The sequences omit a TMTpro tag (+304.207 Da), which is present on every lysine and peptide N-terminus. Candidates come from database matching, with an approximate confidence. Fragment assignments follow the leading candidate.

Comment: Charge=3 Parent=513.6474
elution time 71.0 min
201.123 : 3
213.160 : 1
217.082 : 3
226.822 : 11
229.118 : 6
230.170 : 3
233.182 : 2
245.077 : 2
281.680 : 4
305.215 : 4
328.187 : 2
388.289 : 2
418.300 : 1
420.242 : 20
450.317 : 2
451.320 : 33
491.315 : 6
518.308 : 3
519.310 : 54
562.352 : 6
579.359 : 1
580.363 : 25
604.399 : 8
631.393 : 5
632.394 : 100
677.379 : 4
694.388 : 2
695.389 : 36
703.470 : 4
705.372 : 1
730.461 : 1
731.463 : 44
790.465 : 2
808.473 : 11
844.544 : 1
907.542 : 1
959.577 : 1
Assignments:
y1	451.32
y2	580.36
y3	695.39
y4	808.47
y5	907.54
b1	420.24
b2	519.31
b3	632.39
b4	731.46
b5	844.54
b6	959.58
y2-H2O	562.35
y2-H2O^2+	281.68
y3-H2O	677.38
y4-H2O	790.47
a2	491.32
a3	604.40
a4	703.47
internal-LD-CO	201.12
internal-VL	213.16
internal-DE-CO	217.08
internal-LD	229.12
internal-DE	245.08
internal-VLD	328.19
whole tag	305.22
Peptide: DVLVLDEK
How sure: 99%
Formula: C57[13C]14H121N11[15N]4O21
Bonds covered: 7 of 7
Protein: DNA topoisomerase 1 (topA, Q6MP96)
Species: Bdellovibrio bacteriovorus
Observed mass: 1537.920 Da
Residues whose order the peaks leave open: none

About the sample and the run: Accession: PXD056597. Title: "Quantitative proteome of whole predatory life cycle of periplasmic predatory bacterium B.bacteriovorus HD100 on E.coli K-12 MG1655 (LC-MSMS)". Sample: Bdellovibrio bacteriovorus HD100. The study measures the proteome of the predatory bacterium Bdellovibrio bacteriovorus HD100 across its whole predatory life cycle on Escherichia coli K-12 MG1655 prey, sampling from 15 min to 7 h after mixing, plus attack-phase predator and prey-only controls. Each biological replicate (five in total) was TMTpro 18-plex labelled with a pooled reference, then fractionated at high pH before LC-MS/MS. Sample details: strain: HD100 and K-12 MG1655; material: cell pellet; genotype: wild type; medium: Ca/HEPES buffer. Digestion protease: trypsin. Data acquired on Orbitrap Fusion Lumos.